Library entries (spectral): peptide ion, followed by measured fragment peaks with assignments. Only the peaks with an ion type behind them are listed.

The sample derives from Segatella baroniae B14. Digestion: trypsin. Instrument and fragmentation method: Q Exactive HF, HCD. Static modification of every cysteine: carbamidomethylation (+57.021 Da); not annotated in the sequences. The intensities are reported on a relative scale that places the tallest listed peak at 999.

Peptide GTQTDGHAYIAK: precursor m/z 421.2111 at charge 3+
101.071 = 427 Q immonium
110.072 = 375 H immonium
129.102 = 999 y1-18
130.086 = 680 y1-17
131.082 = 710 a2
136.076 = 276 Y immonium
141.066 = 454 b2-18
147.113 = 734 y1
159.076 = 362 b2
200.140 = 128 y2-18
218.150 = 675 y2
331.235 = 155 y3
340.145 = 80 b7-18(2+)
348.192 = 88 int. AYI
351.701 = 189 y6(2+)
375.661 = 165 b8-18(2+)
380.211 = 349 y7(2+)
415.208 = 83 precursor-18(3+)
437.725 = 238 y8(2+)
457.194 = 103 b9-18(2+)
479.240 = 101 y9-18(2+)
488.248 = 255 y9(2+)
494.298 = 260 y4
543.274 = 262 y10-18(2+)
543.767 = 616 y10-17(2+)
565.334 = 447 y5
759.414 = 159 y7
874.445 = 129 y8
Confidence: very strong, 99%

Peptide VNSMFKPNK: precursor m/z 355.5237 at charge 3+
84.081 = 300 K-17 immonium
87.056 = 206 N immonium
104.053 = 221 M immonium
120.081 = 236 F immonium
129.102 = 599 y1-18
130.087 = 101 y1-17
147.113 = 136 y1
174.088 = 230 int. NS-28
184.072 = 68 int. NS-18
186.124 = 35 a2
191.085 = 249 int. SM-28
197.092 = 79 b2-17
202.082 = 206 int. NS
212.103 = 167 int. PN
214.119 = 84 b2
219.080 = 99 int. SM
244.129 = 36 y2-17
261.156 = 123 y2
276.171 = 135 int. FK
301.150 = 43 b3
315.112 = 58 int. NSM-18
317.190 = 56 y5(2+)
333.123 = 86 int. NSM
340.199 = 133 y3-18
341.181 = 159 y3-17
358.209 = 999 y3
382.710 = 110 y6(2+)
426.226 = 160 y7(2+)
468.293 = 51 y4-18
469.281 = 31 y4-17
474.243 = 33 y8-18(2+)
474.735 = 184 y8-17(2+)
483.247 = 97 y8(2+)
486.304 = 195 y4
616.348 = 60 y5-17
633.373 = 418 y5
764.413 = 177 y6
851.446 = 74 y7
Confidence: very strong, 99%